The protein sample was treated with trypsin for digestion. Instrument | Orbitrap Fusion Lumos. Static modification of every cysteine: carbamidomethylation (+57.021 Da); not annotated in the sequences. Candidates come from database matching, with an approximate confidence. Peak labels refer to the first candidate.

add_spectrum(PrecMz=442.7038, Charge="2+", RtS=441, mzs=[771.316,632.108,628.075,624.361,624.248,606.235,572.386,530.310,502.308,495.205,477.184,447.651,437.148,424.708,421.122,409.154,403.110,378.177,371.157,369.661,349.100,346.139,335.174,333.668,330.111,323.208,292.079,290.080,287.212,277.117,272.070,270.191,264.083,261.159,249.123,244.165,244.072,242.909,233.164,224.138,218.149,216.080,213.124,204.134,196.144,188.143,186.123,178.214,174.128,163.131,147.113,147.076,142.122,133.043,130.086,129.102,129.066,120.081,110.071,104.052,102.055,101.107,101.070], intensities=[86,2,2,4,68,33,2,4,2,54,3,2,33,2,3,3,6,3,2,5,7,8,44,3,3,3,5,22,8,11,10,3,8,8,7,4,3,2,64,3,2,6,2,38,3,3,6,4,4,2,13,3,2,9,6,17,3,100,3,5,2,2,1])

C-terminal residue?
K, lysine.

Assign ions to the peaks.
y1 147.113 | y2 204.134 | y3 335.174 | y4 495.205 | y5 624.248 | y6 771.316 | b2 261.159 | y1-H2O 129.102 | y1-NH3 130.086 | y2-H2O 186.123 | y5-H2O 606.235 | a2 233.164 | FE-CO internal 249.123 | CM-CO internal 264.083 | EC-H2O internal 272.070 | FE internal 277.117 | EC internal 290.080 | CM internal 292.079 | CMG internal 349.100 | ECM-H2O internal 403.110 | ECM internal 421.122 | FEC internal 437.148 | K immonium 101.107 | E immonium 102.055 | M immonium 104.052 | F immonium 120.081 | C(cam) immonium 133.043

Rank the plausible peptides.
  LFECMGK, very high, 99%